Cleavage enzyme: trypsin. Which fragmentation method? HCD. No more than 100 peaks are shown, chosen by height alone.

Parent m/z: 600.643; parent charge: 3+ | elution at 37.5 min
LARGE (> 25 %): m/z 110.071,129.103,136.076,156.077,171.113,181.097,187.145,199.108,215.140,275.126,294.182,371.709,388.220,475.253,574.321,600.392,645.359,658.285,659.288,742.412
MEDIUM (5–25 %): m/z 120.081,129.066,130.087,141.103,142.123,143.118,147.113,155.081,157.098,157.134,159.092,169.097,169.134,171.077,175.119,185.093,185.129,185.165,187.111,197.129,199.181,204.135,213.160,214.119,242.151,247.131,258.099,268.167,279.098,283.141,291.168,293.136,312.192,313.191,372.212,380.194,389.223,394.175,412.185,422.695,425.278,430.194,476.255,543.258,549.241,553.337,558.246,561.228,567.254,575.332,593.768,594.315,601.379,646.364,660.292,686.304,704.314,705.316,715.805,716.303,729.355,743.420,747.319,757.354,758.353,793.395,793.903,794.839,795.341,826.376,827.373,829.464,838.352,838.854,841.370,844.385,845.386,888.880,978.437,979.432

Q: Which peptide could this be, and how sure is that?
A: LTPPGQYDVSPAVSPSGK [99%]

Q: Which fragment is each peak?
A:
129.103	y1-H2O
130.087	y1-NH3
136.076	Imm-Y
147.113	y1
187.111	y2-NH3
187.145	a2
197.129	b2-H2O
204.135	y2
215.140	b2
268.167	int. PAV
283.141	int. PGQ
291.168	y3
294.182	b3-H2O
312.192	b3
371.709	y8++
372.212	y8++ iso1
380.194	int. PPGQ
388.220	y4
389.223	y4 iso1
475.253	y5
476.255	y5 iso1
543.258	int. PPGQY
561.228	int. PGQYD
574.321	y6
645.359	y7
646.364	y7 iso1
658.285	int. PPGQYD
659.288	int. PPGQYD iso1
660.292	int. PPGQYD iso2
742.412	y8
743.420	y8 iso1
793.395	y16++
793.903	y16++ iso1